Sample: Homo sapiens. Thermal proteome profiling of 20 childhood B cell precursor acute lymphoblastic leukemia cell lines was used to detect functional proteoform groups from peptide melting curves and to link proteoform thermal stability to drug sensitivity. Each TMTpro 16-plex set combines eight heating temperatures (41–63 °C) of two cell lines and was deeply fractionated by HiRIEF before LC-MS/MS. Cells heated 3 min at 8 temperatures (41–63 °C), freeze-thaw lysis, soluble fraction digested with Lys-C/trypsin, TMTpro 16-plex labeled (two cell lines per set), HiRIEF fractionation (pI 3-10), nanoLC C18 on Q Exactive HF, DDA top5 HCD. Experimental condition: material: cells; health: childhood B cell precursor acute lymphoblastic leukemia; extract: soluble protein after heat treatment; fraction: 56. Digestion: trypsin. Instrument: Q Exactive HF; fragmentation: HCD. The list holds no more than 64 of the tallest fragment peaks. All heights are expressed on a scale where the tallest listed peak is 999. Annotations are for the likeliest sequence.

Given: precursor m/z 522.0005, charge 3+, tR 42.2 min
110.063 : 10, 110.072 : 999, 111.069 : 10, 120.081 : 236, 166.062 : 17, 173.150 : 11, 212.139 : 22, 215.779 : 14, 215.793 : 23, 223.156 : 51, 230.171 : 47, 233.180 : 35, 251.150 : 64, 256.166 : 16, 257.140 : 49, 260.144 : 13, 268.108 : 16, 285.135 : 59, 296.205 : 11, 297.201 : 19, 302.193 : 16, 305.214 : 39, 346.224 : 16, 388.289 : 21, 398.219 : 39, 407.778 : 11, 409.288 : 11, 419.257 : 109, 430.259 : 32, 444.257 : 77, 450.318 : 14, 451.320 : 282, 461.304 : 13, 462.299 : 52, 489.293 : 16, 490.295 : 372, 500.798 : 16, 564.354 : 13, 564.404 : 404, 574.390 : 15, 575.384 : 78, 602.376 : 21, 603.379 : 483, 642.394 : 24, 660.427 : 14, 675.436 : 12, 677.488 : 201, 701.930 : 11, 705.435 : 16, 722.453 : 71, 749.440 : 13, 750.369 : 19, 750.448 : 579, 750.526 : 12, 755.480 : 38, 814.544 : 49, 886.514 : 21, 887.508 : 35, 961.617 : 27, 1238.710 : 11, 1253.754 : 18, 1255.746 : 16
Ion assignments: [(451.320, "y(1) +K[TMTpro]"), (564.404, "y(2) +L"), (677.488, "y(3) +L"), (814.544, "y(4) +H"), (407.778, "y(4) 2+"), (961.617, "y(5) +F"), (419.257, "b(1) +[TMTpro]-N"), (490.295, "b(2) +A"), (603.379, "b(3) +I"), (750.448, "b(4) +F"), (887.508, "b(5) +H"), (444.257, "b(5) 2+"), (500.798, "b(6) 2+ +L"), (462.299, "a(2)"), (575.384, "a(3)"), (722.453, "a(4)"), (223.156, "int HL-CO"), (251.150, "int HL"), (257.140, "int FH-CO"), (285.135, "int FH"), (398.219, "int IFH"), (110.072, "immonium H"), (120.081, "immonium F"), (305.214, "cleaved tag")]
Peptide call: [TMTpro]-NAIFHLLK[TMTpro] - 99%
Molecular formula: C62[13C]14H124N14[15N]4O16
Theoretical neutral mass: 1562.9794 Da
Precursor error: +0.2 ppm
Matched intensity: 87%
Bond coverage: 7 of 7
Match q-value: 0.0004
Observed mass: 1562.980 Da